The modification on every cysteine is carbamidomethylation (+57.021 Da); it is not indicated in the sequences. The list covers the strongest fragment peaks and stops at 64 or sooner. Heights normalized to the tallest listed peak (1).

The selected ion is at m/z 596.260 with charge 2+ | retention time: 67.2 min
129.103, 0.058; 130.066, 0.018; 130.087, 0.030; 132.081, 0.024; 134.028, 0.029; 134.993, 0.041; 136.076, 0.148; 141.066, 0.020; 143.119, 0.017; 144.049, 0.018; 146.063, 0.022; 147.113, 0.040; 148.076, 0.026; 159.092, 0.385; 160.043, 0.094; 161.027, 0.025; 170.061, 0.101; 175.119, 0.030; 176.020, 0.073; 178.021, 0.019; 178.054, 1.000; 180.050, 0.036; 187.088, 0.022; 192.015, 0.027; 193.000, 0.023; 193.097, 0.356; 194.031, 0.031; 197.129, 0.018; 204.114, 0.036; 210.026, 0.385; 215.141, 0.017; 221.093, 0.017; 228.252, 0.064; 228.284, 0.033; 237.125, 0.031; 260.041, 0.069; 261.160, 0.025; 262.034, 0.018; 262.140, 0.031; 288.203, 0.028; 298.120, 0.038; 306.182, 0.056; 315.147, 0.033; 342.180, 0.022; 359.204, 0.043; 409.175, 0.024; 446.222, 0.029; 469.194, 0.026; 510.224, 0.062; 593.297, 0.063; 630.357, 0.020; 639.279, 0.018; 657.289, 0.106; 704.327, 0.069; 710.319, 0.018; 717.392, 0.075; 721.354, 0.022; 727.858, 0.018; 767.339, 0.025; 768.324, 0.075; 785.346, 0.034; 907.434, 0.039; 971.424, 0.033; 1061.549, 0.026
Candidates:
- GYWQFTM(ox)DK (confidence 99%)
Bonds covered: 7 of 8
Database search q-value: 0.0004
Measured neutral mass: 1190.505 Da
Fragment assignments: 129.103 y1-H2O | 130.087 y1-NH3 | 136.076 imm. Y | 147.113 y1 | 159.092 imm. W | 193.097 a2 | 221.093 b2 | 262.140 y2 | 409.175 y3 | 446.222 y4-CH4SO | 510.224 y4 | 593.297 y5-CH4SO | 639.279 y5-H2O | 657.289 y5 | 721.354 y6-CH4SO | 767.339 y6-H2O | 768.324 y6-NH3 | 785.346 y6 | 907.434 y7-CH4SO | 971.424 y7

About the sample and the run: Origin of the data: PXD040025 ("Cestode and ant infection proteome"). Species sampled: Temnothorax nylanderi. Digested with trypsin. These are HCD spectra acquired on Q Exactive HF.